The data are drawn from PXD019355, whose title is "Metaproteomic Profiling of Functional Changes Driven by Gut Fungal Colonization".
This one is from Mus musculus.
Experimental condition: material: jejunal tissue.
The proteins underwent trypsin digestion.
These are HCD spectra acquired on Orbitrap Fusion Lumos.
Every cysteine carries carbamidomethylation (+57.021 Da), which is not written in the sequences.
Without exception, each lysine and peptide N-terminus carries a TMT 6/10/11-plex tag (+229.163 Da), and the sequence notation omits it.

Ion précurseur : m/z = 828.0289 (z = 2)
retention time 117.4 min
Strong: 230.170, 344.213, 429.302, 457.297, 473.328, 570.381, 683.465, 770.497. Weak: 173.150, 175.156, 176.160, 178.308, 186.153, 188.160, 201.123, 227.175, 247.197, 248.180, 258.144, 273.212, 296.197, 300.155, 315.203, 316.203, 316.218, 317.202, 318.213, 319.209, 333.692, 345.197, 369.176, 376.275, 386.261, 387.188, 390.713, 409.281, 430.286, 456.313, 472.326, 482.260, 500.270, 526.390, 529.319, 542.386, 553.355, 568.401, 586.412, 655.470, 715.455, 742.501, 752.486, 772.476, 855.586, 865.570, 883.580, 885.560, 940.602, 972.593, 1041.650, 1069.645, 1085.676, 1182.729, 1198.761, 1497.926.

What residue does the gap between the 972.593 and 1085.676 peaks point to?
Difference 113.083, in line with leucine or isoleucine (L/I) (residue mass 113.084).

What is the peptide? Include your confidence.
NILLSIGELPK, probability 99%

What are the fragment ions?
201.123 (int(LS)); 227.175 (int(IL)); 230.170 (tag ion); 258.144 (int(SIG)); 300.155 (int(IGE)); 316.218 (a1); 344.213 (b1); 376.275 (y1); 387.188 (int(SIGE)); 429.302 (a2); 457.297 (b2); 473.328 (y2); 542.386 (a3); 553.355 (b3-NH3); 568.401 (y3-H2O); 570.381 (b3); 586.412 (y3); 655.470 (a4); 683.465 (b4); 715.455 (y4); 742.501 (a5); 752.486 (b5-H2O); 770.497 (b5); 772.476 (y5); 855.586 (a6); 865.570 (b6-H2O); 883.580 (b6); 885.560 (y6); 940.602 (b7); 972.593 (y7); 1041.650 (a8); 1069.645 (b8); 1085.676 (y8); 1182.729 (b9); 1198.761 (y9)

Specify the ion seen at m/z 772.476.
It is y5 at m/z 772.476: the last 5 residues (GELPK), charge 1+.

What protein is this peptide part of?
Microsomal triglyceride transfer protein large subunit (Mttp, O08601), residues 558 to 568.

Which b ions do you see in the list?
b1, b2, b3, b4, b5, b6, b7, b8 and b9.

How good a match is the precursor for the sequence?
Error in ppm: -0.1 (calculated m/z 828.0290).